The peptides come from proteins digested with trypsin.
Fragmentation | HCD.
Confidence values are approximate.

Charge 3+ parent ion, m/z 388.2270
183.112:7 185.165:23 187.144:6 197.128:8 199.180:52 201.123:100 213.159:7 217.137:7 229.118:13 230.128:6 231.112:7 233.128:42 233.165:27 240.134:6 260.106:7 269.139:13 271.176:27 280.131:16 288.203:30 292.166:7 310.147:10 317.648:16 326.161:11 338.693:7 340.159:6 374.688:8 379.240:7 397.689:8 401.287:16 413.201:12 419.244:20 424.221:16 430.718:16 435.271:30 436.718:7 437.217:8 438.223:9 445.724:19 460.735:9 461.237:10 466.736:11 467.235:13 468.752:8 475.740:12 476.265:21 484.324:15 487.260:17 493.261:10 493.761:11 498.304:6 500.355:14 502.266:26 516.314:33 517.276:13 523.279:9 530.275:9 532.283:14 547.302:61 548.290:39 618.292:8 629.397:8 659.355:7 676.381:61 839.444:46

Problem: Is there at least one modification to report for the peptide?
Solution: No, nothing to report.

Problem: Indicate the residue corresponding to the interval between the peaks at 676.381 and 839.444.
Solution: A difference of 163.063 is observed; it matches tyrosine (Y), residue mass 163.063.

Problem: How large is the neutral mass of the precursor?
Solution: With 1.00728 as the proton mass, (m/z − 1.00728) × 3 = 1161.659 Da.

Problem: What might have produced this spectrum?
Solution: LLPYKEMIR, secure, 99%

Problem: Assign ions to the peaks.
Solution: 288.203 y2 | 419.244 y3 | 548.290 y4 | 676.381 y5 | 338.693 y5 2+ | 839.444 y6 | 468.752 y7 2+ | 271.176 y2-NH3 | 530.275 y4-H2O | 659.355 y5-NH3 | 199.180 a2 | 502.266 KEMI internal

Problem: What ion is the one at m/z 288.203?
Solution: m/z 288.203 is labelled y2, which refers to the last 2 residues (IR), charge 1+.

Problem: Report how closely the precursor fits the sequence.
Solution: Using the theoretical m/z of 388.2266, one obtains an error of +1.0 ppm.

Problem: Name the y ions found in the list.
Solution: y2, y3, y4, y5, y6 and y7.